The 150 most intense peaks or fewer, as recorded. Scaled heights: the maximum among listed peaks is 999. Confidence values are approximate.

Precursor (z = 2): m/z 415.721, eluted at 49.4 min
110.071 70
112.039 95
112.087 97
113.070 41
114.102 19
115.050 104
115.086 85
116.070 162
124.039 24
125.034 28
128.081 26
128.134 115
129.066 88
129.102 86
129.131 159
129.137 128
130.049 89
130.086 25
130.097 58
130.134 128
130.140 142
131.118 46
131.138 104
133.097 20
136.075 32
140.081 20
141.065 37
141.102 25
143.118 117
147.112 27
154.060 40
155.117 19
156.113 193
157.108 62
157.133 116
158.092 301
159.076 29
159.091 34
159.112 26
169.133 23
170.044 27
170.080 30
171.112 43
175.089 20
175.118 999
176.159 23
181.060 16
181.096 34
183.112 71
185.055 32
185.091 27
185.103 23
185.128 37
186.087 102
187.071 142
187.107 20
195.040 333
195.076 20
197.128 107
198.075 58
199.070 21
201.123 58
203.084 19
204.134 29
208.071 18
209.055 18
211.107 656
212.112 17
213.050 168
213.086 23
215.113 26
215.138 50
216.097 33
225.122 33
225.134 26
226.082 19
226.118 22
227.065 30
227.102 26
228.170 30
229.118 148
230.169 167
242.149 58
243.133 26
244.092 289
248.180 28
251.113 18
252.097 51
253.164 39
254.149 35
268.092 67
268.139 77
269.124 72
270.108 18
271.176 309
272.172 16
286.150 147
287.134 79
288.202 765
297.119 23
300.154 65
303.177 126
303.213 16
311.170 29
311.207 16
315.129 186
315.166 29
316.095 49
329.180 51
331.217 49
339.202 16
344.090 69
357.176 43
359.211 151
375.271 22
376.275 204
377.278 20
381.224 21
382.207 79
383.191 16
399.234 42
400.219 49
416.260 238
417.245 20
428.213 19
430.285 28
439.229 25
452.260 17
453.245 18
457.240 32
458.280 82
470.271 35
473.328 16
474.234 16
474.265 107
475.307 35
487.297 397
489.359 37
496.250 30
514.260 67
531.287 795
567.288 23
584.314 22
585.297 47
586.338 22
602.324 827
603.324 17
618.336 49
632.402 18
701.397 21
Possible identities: {"(+42.01)-SVAGGEIR": 0.99}
Modified residues: acetylation on the N-terminus; Formula: C34H59N11O13; Matched intensity: 57%; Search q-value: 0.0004; Observed mass: 829.427 Da
Fragment ions:
y1 175.12
y6 602.32
y5 531.29
y2 288.20
b2-18 211.11
y2-17 271.18
y1-17 158.09
internal-GGE 244.09
internal-AGGE 315.13
reporter ion 129.13
b2 229.12
reporter ion 130.14
internal-GE 187.07
reporter ion 130.13
reporter ion 129.14
internal-VA-28 143.12
reporter ion 128.13
y4 474.27
reporter ion 131.14
internal-GG 115.05
internal-AGG 186.09
Imm-R-17 112.09
internal-AG 129.07
y5-17 514.26
b3 300.15
y1-18 157.11
a2 201.12
a4 329.18
internal-EI-28 215.14
y3-17 400.22
y6-17 585.30
b4 357.18
internal-VA 171.11
y3-18 399.23
internal-EI-18 225.12
y4-17 457.24
internal-GE-28 159.08
internal-EI 243.13
y6-18 584.31
y7 701.40
internal-GGE-18 226.08
b2-18 M+1 212.11
y6 M+1 603.32

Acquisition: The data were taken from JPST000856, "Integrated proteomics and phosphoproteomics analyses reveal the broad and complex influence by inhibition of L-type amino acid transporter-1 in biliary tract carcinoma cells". Species sampled: Homo sapiens. Sample details: strain: KKU-100; material: biliary tract cancer cells; extract: whole proteome. The peptides come from proteins digested with trypsin. MS/MS acquired on Q Exactive.